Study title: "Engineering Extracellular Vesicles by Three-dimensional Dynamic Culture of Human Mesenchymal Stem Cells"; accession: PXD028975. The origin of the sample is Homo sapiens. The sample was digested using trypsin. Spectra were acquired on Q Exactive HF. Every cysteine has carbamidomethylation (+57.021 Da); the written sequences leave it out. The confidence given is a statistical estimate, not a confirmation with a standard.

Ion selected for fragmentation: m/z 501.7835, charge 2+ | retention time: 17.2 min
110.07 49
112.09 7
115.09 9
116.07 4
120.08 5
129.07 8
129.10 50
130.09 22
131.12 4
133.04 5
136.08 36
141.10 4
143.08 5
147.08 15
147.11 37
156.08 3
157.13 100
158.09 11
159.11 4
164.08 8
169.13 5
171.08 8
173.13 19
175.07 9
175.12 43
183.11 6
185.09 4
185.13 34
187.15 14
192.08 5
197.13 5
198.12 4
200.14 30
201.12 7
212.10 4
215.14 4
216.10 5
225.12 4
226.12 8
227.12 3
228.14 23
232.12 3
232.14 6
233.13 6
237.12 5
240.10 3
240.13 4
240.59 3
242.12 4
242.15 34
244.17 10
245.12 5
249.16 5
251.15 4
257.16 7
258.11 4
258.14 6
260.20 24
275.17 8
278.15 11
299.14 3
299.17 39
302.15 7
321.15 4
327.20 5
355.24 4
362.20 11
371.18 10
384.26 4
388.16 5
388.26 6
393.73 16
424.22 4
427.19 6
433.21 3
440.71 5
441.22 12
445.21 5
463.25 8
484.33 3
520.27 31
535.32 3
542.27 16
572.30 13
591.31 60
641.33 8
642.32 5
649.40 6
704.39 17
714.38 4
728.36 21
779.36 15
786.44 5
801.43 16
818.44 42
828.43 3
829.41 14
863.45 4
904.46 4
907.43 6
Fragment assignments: 129.10: y1-H2O, 130.09: y1-NH3, 147.11: y1, 157.13: a2, 185.13: b2, 242.15: int IAG, 257.16: y2-H2O, 258.14: y2-NH3, 275.17: y2, 299.17: b3, 362.20: y3, 463.25: y4, 520.27: y5, 591.31: y6, 704.39: y7, 818.44: y8
Assignment: AINIAGTSQK
Probability: 99%
Theoretical neutral mass: 1001.5506 Da; Error: +1.9 ppm; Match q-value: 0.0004; Source protein: Hemicentin-1 (HMCN1, Q96RW7); Residues whose order the peaks leave open: A1-I2